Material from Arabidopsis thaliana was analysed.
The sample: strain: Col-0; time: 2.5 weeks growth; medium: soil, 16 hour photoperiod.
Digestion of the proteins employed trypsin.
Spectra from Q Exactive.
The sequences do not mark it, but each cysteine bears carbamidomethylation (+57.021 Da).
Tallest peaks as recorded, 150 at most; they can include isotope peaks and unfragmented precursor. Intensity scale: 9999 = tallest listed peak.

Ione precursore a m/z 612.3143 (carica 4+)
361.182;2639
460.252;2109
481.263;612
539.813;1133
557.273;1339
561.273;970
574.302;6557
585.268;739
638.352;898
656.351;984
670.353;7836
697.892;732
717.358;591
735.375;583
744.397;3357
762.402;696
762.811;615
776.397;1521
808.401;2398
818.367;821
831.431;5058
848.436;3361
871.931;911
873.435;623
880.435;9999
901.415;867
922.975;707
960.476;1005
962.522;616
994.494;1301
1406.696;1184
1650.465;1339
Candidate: KRPISRPENM[Oxidation]NFESGINVADR, fairly confident
Elemental formula: C102H168N34O34S
Calculated monoisotopic mass: 2445.2183 Da
Precursor mass error: +4.0 ppm
Backbone bonds with an ion: 9 of 20
Taxon: Arabidopsis thaliana
Precursor neutral mass: 2445.228 Da
Residues the ladder does not order: K1-N9, M10-N11, A19-R21
Peak labels:
361.182: y3+
460.252: y4+
574.302: y5+
744.397: y7+
831.431: y8+
960.476: y9+
539.813: b9++
670.353: b11++
808.401: b13++
880.435: b15++
557.273: y5-NH3+
735.375: b12-NH3++
871.931: b15-NH3++